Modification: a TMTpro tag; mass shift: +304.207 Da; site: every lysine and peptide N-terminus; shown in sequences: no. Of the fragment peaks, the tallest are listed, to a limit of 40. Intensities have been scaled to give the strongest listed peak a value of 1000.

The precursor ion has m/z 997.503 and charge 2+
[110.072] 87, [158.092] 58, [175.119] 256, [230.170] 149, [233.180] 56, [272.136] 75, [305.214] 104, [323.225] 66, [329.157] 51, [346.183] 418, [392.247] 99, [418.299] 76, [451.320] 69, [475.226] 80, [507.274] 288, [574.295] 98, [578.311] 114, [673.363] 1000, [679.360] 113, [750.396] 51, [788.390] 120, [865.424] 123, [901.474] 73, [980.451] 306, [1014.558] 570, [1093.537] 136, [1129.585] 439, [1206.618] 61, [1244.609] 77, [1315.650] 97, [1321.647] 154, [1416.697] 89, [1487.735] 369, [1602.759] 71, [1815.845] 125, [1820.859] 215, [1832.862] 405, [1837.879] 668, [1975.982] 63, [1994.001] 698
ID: SDATADDLIDVVEGNR
Confidence: very strong
Formula: C76[13C]7H137N21[15N]2O33; Calculated mass: 1992.9925 Da; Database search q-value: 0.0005; Taxon: Homo sapiens; Order taken from the database: G14-N15
Fragment ions:
| m/z | ion |
|---|---|
| 175.119 | y1 |
| 346.183 | y3 |
| 475.226 | y4 |
| 574.295 | y5 |
| 673.363 | y6 |
| 788.390 | y7 |
| 901.474 | y8 |
| 1014.558 | y9 |
| 1129.585 | y10 |
| 1244.609 | y11 |
| 1315.650 | y12 |
| 1416.697 | y13 |
| 1487.735 | y14 |
| 1602.759 | y15 |
| 392.247 | b1 |
| 507.274 | b2 |
| 578.311 | b3 |
| 679.360 | b4 |
| 750.396 | b5 |
| 865.424 | b6 |
| 980.451 | b7 |
| 1093.537 | b8 |
| 1206.618 | b9 |
| 1321.647 | b10 |
| 158.092 | y1-NH3 |
| 272.136 | y2-NH3 |
| 329.157 | y3-NH3 |
| 1994.001 | precursor |
| 305.214 | intact tag |

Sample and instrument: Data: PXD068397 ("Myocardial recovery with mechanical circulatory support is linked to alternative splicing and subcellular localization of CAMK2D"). The material is from Homo sapiens. Digestion protease: trypsin. Acquired on Q Exactive HF-X. Fragments with a clear isotope pattern were recalculated as singly charged ions.